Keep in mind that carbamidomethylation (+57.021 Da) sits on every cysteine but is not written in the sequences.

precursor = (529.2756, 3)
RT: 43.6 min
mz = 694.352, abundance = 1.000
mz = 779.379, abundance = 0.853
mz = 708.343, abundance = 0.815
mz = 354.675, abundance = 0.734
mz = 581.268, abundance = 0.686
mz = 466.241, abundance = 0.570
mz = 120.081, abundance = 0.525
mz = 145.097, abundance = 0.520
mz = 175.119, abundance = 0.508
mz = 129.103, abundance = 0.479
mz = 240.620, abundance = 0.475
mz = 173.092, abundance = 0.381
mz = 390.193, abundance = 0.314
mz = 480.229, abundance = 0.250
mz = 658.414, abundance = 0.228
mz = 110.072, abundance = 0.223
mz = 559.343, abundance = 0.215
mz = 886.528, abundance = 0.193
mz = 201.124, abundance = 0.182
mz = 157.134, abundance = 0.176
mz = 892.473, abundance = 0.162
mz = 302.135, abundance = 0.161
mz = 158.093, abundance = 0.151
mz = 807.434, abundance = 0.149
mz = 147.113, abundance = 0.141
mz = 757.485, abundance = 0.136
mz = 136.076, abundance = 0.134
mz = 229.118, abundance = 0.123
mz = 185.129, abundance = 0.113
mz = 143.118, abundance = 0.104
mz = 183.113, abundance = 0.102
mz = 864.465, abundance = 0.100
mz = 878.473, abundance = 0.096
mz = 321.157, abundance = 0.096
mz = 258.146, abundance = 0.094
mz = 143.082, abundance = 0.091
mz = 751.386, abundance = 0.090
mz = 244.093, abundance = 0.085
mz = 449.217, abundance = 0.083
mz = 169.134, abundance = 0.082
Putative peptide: HRADIDAILDQYR, very strong
Mods: none
Mass error: +2.6 ppm
Explained intensity: 68%
Bonds covered: 7 of 12
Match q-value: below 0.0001
Protein: Lysine--tRNA ligase (lysS, A0ABY6I9K9)
Neutral mass: 1584.805 Da
Order not fixed by the main ion series: H1-D4, I5-D6, Q11-Y12
Identified fragments:
110.072: H immonium
136.076: Y immonium
157.134: int. AI-CO
158.093: y1-NH3
175.119: y1
185.129: int. AI
201.124: int. DI-CO
229.118: int. DI
240.620: b4^2+
244.093: int. DQ
321.157: y2-NH3
354.675: b6^2+
390.193: b7^2+
449.217: y3-NH3
466.241: y3
480.229: b4
581.268: y4
694.352: y5
708.343: b6
751.386: a7
779.379: b7
807.434: y6
878.473: y7

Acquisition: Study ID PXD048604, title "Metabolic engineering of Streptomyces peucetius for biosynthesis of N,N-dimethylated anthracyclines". The sample analysed here came from Streptomyces peucetius subsp. caesius. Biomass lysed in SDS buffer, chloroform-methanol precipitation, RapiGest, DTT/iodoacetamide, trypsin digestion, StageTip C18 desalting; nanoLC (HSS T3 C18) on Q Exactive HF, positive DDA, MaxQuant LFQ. Proteins were digested with trypsin. The fragmentation method was HCD, and the measurements were made on Q Exactive HF.